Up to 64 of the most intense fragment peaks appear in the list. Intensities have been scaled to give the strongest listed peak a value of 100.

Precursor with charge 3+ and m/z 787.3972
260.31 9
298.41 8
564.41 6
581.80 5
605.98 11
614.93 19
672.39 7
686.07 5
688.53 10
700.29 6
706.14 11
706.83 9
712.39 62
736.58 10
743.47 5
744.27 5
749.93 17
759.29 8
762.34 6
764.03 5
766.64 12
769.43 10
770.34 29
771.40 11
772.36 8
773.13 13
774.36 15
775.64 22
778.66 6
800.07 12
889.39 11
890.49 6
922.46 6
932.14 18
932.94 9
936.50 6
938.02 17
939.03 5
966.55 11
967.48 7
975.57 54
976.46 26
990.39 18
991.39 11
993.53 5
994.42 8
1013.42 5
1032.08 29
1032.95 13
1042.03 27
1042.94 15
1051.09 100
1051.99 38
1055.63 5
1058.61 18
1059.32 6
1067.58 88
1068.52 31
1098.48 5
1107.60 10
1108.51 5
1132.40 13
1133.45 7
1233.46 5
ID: LLALSC[Methylthio]DKLETHTDWVNDIK, probability 90%
Chemical formula: C103H166N26O33S2; Calculated mass: 2359.1552 Da; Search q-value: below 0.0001; Protein: 1-Cys peroxiredoxin (A0A7S5HGI6); Residues: 64-83
Annotation:
260.31 9 y2
298.41 8 ?
564.41 6 y9^2
581.80 5 ?
605.98 11 ?
614.93 19 y10^2
672.39 7 ?
686.07 5 b12^2
688.53 10 y17^3
700.29 6 ?
706.14 11 ?
706.83 9 ?
712.39 62 y18^3
736.58 10 b13^2
743.47 5 ?
744.27 5 ?
749.93 17 y19^3
759.29 8 ?
762.34 6 b7
764.03 5 ?
766.64 12 ?
769.43 10 ?
770.34 29 ?
771.40 11 ?
772.36 8 ?
773.13 13 ?
774.36 15 y6
775.64 22 ?
778.66 6 ?
800.07 12 y13^2
889.39 11 y7
890.49 6 ?
922.46 6 ?
932.14 18 y15^2
932.94 9 ?
936.50 6 b16^2
938.02 17 ?
939.03 5 ?
966.55 11 y16-H2O^2
967.48 7 ?
975.57 54 y16^2
976.46 26 ?
990.39 18 y8
991.39 11 y8 isotope
993.53 5 b17^2
994.42 8 ?
1013.42 5 ?
1032.08 29 y17^2
1032.95 13 ?
1042.03 27 b18-H2O^2
1042.94 15 ?
1051.09 100 b18^2
1051.99 38 ?
1055.63 5 ?
1058.61 18 y18-H2O^2
1059.32 6 ?
1067.58 88 y18^2
1068.52 31 ?
1098.48 5 b19-H2O^2
1107.60 10 b19^2
1108.51 5 ?
1132.40 13 b10
1133.45 7 b10 isotope
1233.46 5 b11

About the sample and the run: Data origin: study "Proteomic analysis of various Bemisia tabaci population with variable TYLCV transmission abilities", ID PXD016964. Sample source (organism): Bemisia tabaci. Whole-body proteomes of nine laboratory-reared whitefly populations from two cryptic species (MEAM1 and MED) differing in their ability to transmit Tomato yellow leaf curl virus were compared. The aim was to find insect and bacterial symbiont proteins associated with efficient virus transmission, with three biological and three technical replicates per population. Sample conditions: material: whole adult insects; medium: cotton seedlings. Digest: trypsin. Instrument of acquisition: LTQ Orbitrap Velos. Expect fragment mass errors of up to 0.5 m/z.